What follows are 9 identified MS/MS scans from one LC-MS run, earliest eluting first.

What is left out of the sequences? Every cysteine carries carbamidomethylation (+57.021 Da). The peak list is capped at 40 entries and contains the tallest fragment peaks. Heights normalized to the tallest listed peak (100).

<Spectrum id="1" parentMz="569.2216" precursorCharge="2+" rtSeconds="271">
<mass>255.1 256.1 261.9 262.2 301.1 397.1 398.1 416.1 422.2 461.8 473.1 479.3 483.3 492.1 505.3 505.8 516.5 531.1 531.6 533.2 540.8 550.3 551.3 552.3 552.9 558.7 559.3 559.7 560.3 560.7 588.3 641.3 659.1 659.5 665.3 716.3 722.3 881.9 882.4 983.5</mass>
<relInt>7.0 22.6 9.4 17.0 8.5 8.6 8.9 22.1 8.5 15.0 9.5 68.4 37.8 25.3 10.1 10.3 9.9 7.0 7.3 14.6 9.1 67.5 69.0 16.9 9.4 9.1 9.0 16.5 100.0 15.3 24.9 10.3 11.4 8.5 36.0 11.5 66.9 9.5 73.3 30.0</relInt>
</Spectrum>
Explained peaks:
262.2  y2 +SR
422.2  y3 +C
479.3  y4 +G
550.3  y5 +A
665.3  y6 +D
722.3  y7 +G
882.4  y8 +C
983.5  y9 +T
540.8  y10^2+ +P
256.1  b3 +GPT
416.1  b4 +C
473.1  b5 +G
588.3  b6 +D
659.1  b7 +A
716.3  b8 +G
533.2  y5-NH3
531.6  y10-H2O^2+
398.1  b4-H2O
641.3  b7-H2O
560.3  p-H2O^2+
Interpretation: GPTCGDAGCSR (99%)
Theoretical neutral mass: 1136.4339 Da; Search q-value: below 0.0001; Organism: Prymnesium parvum

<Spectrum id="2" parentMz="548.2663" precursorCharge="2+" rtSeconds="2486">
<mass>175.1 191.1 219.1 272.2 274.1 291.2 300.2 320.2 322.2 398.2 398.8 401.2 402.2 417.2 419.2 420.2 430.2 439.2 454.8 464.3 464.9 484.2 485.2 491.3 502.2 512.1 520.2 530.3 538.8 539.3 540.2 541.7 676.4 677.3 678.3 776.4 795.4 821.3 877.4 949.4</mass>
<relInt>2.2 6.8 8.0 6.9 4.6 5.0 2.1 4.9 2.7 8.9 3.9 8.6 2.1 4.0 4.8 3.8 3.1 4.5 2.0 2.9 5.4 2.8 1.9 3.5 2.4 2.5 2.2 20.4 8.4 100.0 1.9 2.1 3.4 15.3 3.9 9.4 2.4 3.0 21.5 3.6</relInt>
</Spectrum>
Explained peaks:
291.2  y3 +GSK
491.3  y5 +AE
677.3  y7 +EG
776.4  y8 +V
877.4  y9 +T
219.1  b2 +AF
320.2  b3 +T
419.2  b4 +V
676.4  b7 +EGA
949.4  b10 +EGS
274.1  y3-NH3
401.2  b4-H2O
191.1  a2
530.3  b5-H2O or y6-H2O
539.3  p-H2O^2+
678.3  y7 isotope
Interpretation: AFTVEGAEGSK (99%)
Theoretical neutral mass: 1094.5244 Da; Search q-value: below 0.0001; Organism: Prymnesium parvum

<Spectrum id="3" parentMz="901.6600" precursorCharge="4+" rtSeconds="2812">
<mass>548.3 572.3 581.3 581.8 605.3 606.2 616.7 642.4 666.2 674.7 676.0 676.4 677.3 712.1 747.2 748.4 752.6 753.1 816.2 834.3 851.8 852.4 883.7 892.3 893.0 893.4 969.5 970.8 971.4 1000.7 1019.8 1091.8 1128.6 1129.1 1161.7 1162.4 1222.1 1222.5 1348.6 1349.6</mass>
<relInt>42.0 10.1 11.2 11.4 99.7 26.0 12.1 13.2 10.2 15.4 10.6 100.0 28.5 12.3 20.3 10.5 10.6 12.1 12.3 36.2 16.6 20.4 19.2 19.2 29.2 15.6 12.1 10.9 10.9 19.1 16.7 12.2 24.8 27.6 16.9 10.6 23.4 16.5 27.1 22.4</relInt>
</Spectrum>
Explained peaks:
548.3  y6
605.3  y7 +G
676.4  y8 +A
747.2  y9 +A
1161.7  y13
581.3  y13^2+
1128.6  y24^2+
1348.6  b13
674.7  b13^2+
851.8  b17^2+
1222.1  b24^2+
1000.7  b30^3+
1019.8  b31^3+ +G
834.3  y10 or b9
606.2  y7 isotope
677.3  y8 isotope
1349.6  b13 isotope
Interpretation: GSVEDSASTEKEQPDAAVPEKSEAPTESAAGGASGEK (90%)
Theoretical neutral mass: 3602.6344 Da; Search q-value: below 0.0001; Organism: Prymnesium parvum

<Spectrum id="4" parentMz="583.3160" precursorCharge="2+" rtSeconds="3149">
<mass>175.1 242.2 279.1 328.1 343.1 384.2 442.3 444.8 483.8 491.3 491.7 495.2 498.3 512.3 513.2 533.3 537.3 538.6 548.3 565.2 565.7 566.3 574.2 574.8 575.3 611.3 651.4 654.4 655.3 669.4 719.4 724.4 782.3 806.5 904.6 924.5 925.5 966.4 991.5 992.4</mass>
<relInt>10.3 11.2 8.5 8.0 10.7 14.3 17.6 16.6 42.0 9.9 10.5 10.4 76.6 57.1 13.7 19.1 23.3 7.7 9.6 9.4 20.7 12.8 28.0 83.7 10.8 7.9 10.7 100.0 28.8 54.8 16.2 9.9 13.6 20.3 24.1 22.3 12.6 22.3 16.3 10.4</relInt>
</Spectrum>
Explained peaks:
175.1  y1 +R
442.3  y4 +PLG
279.1  y5^2+ +D
654.4  y6 +P
782.3  y7 +Q
491.3  y9^2+ +AQ
384.2  b4
512.3  b5 +Q
724.4  b7 +PD
991.5  b10 +PLG
538.6  y10-H2O^2+
495.2  b5-NH3
574.8  p-H2O^2+
513.2  b5 isotope
655.3  y6 isotope
992.4  b10 isotope
Interpretation: ALAQQPDPLGR (99%)
Theoretical neutral mass: 1164.6251 Da; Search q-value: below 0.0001; Organism: Prymnesium parvum

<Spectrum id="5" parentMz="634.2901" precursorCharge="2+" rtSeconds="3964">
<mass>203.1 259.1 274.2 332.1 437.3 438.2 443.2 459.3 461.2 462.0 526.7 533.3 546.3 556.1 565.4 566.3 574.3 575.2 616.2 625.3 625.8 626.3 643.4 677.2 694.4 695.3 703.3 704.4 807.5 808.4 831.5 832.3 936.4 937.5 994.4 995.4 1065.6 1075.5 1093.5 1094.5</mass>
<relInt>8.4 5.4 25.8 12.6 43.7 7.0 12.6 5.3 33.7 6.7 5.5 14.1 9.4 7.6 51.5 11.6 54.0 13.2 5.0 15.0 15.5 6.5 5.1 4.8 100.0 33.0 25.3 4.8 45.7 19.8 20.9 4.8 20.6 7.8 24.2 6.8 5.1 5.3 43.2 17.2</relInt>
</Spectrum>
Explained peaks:
274.2  y2 +VR
437.3  y3 +Y
565.4  y4 +Q
694.4  y5 +E
807.5  y6 +I
936.4  y7 +E
1065.6  y8 +E
533.3  y8^2+
203.1  b2 +SD
332.1  b3 +E
461.2  b4 +E
574.3  b5 +I
703.3  b6 +E
831.5  b7 +Q
994.4  b8 +Y
1093.5  b9 +V
443.2  b4-H2O
1075.5  b9-H2O
546.3  a5
625.3  p-H2O^2+
438.2  y3 isotope
462.0  b4 isotope
566.3  y4 isotope
575.2  b5 isotope
695.3  y5 isotope
704.4  b6 isotope
808.4  y6 isotope
832.3  b7 isotope
937.5  y7 isotope
995.4  b8 isotope
1094.5  b9 isotope
Interpretation: SDEEIEQYVR (99%)
Theoretical neutral mass: 1266.5728 Da; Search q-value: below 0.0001; Organism: Prymnesium parvum

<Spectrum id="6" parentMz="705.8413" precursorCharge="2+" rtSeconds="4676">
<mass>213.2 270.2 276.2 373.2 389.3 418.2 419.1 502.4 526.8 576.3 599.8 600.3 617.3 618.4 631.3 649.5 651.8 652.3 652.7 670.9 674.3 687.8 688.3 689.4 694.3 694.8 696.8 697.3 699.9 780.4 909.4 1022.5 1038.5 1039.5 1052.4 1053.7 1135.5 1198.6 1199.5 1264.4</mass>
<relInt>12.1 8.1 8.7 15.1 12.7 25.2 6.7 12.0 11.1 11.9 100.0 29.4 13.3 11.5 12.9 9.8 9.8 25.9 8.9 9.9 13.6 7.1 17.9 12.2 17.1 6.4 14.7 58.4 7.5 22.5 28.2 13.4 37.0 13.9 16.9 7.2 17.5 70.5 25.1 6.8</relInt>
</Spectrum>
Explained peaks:
276.2  y2 +EK
389.3  y3 +I
502.4  y4 +L
617.3  y5 +D
780.4  y6 +Y
1038.5  y8 +EE
1198.6  y9 +C
599.8  y9^2+
649.5  y10^2+ +V
213.2  b2 +LV
373.2  b3 +C
631.3  b5 +EE
1022.5  b8 +YDL
1135.5  b9 +I
909.4  b7 or y7
697.3  p-H2O^2+
1039.5  y8 isotope
1199.5  y9 isotope
Interpretation: LVCEEYDLIEK (99%)
Theoretical neutral mass: 1409.6748 Da; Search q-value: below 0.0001; Organism: Prymnesium parvum

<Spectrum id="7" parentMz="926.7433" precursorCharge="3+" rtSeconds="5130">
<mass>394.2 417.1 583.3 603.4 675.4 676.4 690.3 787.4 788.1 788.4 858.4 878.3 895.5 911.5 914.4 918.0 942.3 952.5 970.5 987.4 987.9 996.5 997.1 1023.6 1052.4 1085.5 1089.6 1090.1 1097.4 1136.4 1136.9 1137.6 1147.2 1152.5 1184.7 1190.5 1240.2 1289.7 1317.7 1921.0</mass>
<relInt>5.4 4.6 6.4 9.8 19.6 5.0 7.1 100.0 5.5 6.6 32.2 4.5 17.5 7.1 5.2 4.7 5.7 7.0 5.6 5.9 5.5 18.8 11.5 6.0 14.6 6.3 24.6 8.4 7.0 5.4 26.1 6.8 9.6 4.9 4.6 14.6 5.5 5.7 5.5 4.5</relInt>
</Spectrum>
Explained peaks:
417.1  y4
603.4  y6 +GE
690.3  y7 +S
787.4  y8 +P
394.2  y8^2+
858.4  y9 +A
878.3  y17^2+
942.3  y19^2+ +GA
1052.4  y21^2+ +GY
675.4  b6
895.5  b8 +GY
952.5  b9 +G
1023.6  b10 +A
1137.6  b11 +N
911.5  b17^2+
1921.0  b18 +V
996.5  b19^2+ +A
987.4  b19-H2O^2+
676.4  b6 isotope
Interpretation: IYGELVGYGANSDGYDM[Oxidation]VAPSGEGGQR (90%)
Theoretical neutral mass: 2777.2239 Da; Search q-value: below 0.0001; Organism: Prymnesium parvum

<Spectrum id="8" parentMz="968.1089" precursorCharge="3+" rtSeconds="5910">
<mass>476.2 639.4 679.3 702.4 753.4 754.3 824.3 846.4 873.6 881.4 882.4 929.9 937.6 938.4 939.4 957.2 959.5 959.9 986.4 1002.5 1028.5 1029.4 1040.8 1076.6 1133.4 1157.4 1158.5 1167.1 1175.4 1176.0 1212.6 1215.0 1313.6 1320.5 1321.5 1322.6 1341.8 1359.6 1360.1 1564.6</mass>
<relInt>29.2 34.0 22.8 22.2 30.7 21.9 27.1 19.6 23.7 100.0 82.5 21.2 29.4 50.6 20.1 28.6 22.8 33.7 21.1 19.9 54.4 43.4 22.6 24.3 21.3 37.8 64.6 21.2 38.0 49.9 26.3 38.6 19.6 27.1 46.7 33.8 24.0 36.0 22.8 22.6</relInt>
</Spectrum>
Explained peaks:
476.2  y4
639.4  y5 +Y
824.3  y7 +AN
881.4  y8 +G
1028.5  y9 +F
1157.4  y10 +E
1320.5  y11 +Y
959.9  y19^2+
1175.4  y23^2+
1212.6  b12
873.6  b18^2+
938.4  b19^2+ +E
1002.5  b20-H2O^2+
753.4  y6 or y14^2+
1029.4  y9 isotope
Interpretation: FGVLHNVSMGGLQGGGAYEFGANYGEDR (90%)
Theoretical neutral mass: 2901.3140 Da; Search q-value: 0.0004; Organism: Prymnesium parvum

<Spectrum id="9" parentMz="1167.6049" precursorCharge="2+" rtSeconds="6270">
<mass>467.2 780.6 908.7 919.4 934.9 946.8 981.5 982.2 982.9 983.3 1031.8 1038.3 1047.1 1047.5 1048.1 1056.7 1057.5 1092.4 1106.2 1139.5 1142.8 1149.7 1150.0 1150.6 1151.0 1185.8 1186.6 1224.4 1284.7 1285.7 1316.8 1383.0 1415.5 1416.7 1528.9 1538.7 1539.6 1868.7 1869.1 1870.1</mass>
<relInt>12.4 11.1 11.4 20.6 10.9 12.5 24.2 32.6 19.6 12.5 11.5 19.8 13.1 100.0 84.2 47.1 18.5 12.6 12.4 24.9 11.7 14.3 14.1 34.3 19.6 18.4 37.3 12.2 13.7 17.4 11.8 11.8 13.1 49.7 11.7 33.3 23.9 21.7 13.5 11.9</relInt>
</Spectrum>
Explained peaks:
1056.7  y10
1185.8  y11 +E
1284.7  y12 +V
1528.9  y14 +IM
934.9  y18^2+
1047.5  y20^2+ +PQ
467.2  b5
919.4  b10
1149.7  b12 +MV
1038.3  y20-H2O^2+
1057.5  y10 isotope
Interpretation: AGIPQPNGAIMVEPTIDVADVAR (90%)
Theoretical neutral mass: 2333.2049 Da; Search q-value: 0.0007; Organism: Prymnesium parvum

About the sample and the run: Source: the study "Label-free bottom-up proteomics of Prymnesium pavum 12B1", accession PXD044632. The sample material stems from Prymnesium parvum. The sample: strain: 12B1; material: lyophilized cell pellet; extract: tryptic peptides (urea/SDS lysate). Proteins were proteolysed with trypsin. Spectra from Orbitrap Fusion, fragmentation method CID. The fragment scans are low resolution (about ±0.5 m/z).